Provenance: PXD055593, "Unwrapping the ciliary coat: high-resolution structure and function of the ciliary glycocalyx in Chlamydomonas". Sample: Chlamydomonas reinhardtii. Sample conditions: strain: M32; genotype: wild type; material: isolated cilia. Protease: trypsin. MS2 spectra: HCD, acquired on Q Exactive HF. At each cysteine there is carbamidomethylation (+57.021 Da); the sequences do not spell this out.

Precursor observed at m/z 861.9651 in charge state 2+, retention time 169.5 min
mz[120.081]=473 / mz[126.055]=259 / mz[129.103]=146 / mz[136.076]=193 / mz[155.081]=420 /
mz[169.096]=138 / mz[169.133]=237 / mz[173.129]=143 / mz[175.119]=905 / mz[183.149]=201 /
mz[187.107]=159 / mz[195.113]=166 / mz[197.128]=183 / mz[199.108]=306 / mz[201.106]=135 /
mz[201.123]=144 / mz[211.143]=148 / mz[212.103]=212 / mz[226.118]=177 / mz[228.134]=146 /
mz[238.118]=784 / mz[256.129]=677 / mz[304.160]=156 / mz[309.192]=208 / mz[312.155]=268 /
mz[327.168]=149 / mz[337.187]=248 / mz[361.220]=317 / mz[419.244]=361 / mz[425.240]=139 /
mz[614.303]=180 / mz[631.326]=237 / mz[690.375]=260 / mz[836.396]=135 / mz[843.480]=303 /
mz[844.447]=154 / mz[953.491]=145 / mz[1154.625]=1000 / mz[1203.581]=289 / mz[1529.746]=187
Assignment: DVPGTVPVDLVPDLMR - 0.90
PTMs: none | Chemical formula: C76H127N19O24S | Calculated monoisotopic mass: 1721.9022 Da | Mass error: +7.8 ppm | Backbone bonds with an ion: 6 of 15 | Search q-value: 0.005 | Order taken from the database: D1-P3, G4-V6, P7-D9, L10-V11, P12-D13, L14-M15
Annotation: {"175.119": "y1", "419.244": "y3", "631.326": "y5", "843.480": "y7", "1154.625": "y10", "312.155": "b3", "614.303": "y5-NH3", "187.107": "a2", "238.118": "int(PGT-H2O)", "256.129": "int(PGT)", "425.240": "int(PVDL)"}